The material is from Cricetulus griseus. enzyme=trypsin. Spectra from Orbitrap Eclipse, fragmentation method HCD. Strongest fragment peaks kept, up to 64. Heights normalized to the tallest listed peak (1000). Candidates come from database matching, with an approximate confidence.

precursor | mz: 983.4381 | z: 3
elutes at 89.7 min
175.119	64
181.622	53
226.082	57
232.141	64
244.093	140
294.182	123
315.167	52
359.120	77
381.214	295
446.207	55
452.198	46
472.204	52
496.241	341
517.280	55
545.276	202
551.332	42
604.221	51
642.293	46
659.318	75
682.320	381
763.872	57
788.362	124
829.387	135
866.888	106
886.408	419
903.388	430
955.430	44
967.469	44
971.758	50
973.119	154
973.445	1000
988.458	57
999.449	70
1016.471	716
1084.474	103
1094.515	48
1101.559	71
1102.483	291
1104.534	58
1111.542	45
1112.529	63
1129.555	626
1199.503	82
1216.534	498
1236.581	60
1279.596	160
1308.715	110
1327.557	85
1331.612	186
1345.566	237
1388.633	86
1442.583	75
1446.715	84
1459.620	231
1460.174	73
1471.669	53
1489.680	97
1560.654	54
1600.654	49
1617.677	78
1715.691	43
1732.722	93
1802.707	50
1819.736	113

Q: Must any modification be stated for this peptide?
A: No reportable modification.

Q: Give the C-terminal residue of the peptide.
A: Lysine (K).

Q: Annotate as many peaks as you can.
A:
226.082 → int. NE-H2O
244.093 → int. NE
294.182 → y2
315.167 → b3
359.120 → int. NED
381.214 → y3
446.207 → b4
452.198 → b8²⁺
472.204 → int. NEDL
496.241 → y4
517.280 → a5
545.276 → b5
642.293 → b6-NH3
659.318 → b6
682.320 → y5
788.362 → b7
829.387 → y6
866.888 → b16²⁺
886.408 → y7
903.388 → b8
955.430 → y8-H2O
973.445 → y8
999.449 → b9-NH3
1016.471 → b9
1084.474 → y9-H2O
1101.559 → a10
1102.483 → y9
1111.542 → b10-H2O
1112.529 → b10-NH3
1129.555 → b10
1199.503 → y10-NH3
1216.534 → y10
1327.557 → y11-H2O
1331.612 → b12
1345.566 → y11
1388.633 → b13
1442.583 → y12-NH3
1459.620 → y12
1471.669 → b14-H2O
1489.680 → b14
1560.654 → y13
1600.654 → y14-NH3
1617.677 → y14
1715.691 → y15-NH3
1732.722 → y15
1802.707 → y16-NH3
1819.736 → y16

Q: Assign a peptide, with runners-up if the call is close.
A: KADMVNEDLLSDGTNENESGFWDSFK
Confidence: 99%

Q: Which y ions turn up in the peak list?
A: y2, y3, y4, y5, y6, y7, y8, y9, y10, y11, y12, y13, y14, y15 and y16.

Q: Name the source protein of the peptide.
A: UDP-glucose:glycoprotein glucosyltransferase 1 (Uggt1, A0A9J7EYJ7), residues 1222 to 1247; number of other genes with the same peptide: 1.

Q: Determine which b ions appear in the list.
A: b3, b4, b5, b6, b7, b8, b9, b10, b12, b13, b14 and b16.

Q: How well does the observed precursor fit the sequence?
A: The error is +3.6 ppm relative to the theoretical m/z of 983.4345.